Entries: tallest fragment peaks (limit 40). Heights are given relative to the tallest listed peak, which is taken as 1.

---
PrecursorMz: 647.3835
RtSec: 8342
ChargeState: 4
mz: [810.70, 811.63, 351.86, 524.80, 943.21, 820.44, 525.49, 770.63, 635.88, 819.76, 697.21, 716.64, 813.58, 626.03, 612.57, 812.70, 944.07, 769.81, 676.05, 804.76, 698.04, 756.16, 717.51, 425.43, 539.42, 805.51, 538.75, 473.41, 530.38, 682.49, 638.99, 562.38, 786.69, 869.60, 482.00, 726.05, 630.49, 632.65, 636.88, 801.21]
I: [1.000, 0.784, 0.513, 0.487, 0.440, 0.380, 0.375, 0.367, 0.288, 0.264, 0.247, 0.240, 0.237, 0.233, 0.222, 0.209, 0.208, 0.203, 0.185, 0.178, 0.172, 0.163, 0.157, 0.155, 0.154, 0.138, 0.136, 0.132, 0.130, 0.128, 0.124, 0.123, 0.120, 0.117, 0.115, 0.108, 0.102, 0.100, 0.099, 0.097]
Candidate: (tmt)-K(tmt)DFINFISDK(tmt)EWK(tmt)
Match probability: 99%
Modifications: a TMT 6/10/11-plex tag on the N-terminus, a TMT 6/10/11-plex tag on K1, a TMT 6/10/11-plex tag on K10 and a TMT 6/10/11-plex tag on K13; Theoretical neutral mass: 2585.5029 Da; Precursor error: +0.8 ppm; Intensity explained: 32%; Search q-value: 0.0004; Source protein: Thioredoxin-related transmembrane protein 1 (TMX1, Q9H3N1); Protein's organism: Homo sapiens; Order taken from the database: K1-D2, S8-D9, K10-E11, W12-K13
Labelled peaks: 351.86 -> b2++; 425.43 -> b3++; 482.00 -> b4++; 524.80 -> y4++; 538.75 -> b5++; 562.38 -> y2; 612.57 -> b6++; 626.03 -> y6++; 682.49 -> y7++; 756.16 -> y8++; 769.81 -> b9++; 869.60 -> y10++; 943.21 -> y11++

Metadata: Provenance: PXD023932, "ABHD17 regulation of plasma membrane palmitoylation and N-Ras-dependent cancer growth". The material is from Homo sapiens. Recorded for this sample: strain: OCI-AML3; material: cells. Enzyme: trypsin. Frag. method: CID. Low-resolution MS/MS; allow 0.5 m/z on fragment masses.